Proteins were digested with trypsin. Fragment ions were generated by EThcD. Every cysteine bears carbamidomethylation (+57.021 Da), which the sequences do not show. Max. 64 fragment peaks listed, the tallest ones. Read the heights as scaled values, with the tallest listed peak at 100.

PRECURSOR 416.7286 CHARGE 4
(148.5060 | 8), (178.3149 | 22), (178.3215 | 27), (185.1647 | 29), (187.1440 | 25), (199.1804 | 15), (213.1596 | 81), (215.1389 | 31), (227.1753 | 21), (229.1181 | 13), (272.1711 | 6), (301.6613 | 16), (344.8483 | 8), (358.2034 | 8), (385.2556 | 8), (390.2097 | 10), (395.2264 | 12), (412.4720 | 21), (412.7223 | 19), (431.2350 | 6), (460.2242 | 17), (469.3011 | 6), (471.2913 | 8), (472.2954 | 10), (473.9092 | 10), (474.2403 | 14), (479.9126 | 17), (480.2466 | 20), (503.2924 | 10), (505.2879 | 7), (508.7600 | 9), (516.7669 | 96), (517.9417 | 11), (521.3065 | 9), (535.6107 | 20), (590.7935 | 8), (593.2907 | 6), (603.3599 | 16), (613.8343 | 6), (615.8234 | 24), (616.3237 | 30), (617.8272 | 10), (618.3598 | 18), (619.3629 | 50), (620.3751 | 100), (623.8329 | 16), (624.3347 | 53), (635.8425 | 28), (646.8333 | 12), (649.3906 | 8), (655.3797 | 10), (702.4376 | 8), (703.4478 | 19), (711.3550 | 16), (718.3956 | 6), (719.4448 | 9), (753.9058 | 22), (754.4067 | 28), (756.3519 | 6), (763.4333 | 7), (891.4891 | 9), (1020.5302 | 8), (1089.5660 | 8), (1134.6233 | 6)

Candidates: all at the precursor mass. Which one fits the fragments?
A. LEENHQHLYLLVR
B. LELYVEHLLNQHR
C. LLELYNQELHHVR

The answer is C. Matches among the b, y, c and z ions: 2 for A, 3 for B and 15 for C.

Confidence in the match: confident, 99%
Assigned peaks: 199.18: a2, 227.18: b2, 344.85: y8+++, 395.23: z3, 412.47: precursor-NH3++++, 412.72: precursor-NH3++++ isotope, 469.30: b4, 479.91: y11+++, 480.25: y11+++ isotope, 508.76: z8++, 516.77: y8++, 635.84: c10++, 646.83: z10++, 649.39: c5, 711.36: z11++, 753.91: c12++, 754.41: c12++ isotope, 763.43: c6, 891.49: c7, 1020.53: c8